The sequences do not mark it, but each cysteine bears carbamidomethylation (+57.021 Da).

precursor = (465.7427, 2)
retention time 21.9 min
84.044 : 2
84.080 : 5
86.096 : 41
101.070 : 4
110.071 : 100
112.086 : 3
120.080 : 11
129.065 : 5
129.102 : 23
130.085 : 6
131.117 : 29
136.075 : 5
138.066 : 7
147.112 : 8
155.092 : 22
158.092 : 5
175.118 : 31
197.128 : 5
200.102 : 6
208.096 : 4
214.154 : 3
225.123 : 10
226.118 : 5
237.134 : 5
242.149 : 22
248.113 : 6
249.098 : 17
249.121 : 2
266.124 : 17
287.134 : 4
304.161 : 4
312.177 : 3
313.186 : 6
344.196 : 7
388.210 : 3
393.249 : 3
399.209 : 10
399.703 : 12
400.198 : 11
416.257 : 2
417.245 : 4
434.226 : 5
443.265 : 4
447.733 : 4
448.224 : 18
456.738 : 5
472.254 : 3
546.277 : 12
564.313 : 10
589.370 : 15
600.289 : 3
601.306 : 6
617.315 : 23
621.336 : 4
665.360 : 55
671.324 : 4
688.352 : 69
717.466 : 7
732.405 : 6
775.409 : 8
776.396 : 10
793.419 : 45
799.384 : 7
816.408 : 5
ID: HQTFIER
Probability: 99%
Lower-ranked matches: none close
Molecular formula: C41H63N13O12
Calculated monoisotopic mass: 929.4719 Da
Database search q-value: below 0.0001
Observed mass: 929.471 Da
Assigned peaks: immonium H at 110.07, y(5) at 665.36, y(6) at 793.42, immonium L/I at 86.10, y(1) at 175.12, b(2)-NH3 at 249.10, b(2) at 266.12, immonium F at 120.08, y(4) at 564.31, y(6)-NH3 at 776.40, y(6)-H2O at 775.41, b(2)-H2O at 248.11, y(1)-NH3 at 158.09, precursor-H2O^2 at 456.74, y(2) at 304.16, y(2)-NH3 at 287.13, immonium Q at 101.07, y(3) at 417.25, y(6)-H2O^2 at 388.21, immonium R-NH3 at 112.09, int(TF) at 249.12, immonium E-H2O at 84.04
Another precursor seems to contribute: LQAAFSHR, charge 2, m/z 465.25; its peaks: b(2) at 242.15, y(2) at 312.18, b(3) at 313.19, y(3) at 399.21, y(4) at 546.28, y(5) at 617.32, y(6) at 688.35, y(7) at 816.41

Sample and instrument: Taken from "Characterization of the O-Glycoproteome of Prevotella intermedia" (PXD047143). In terms of species, the sample is from Prevotella intermedia ATCC 25611 = DSM 20706. The sample: strain: ATCC 25611. Digestion: trypsin. Acquisition was done on Orbitrap Fusion Lumos.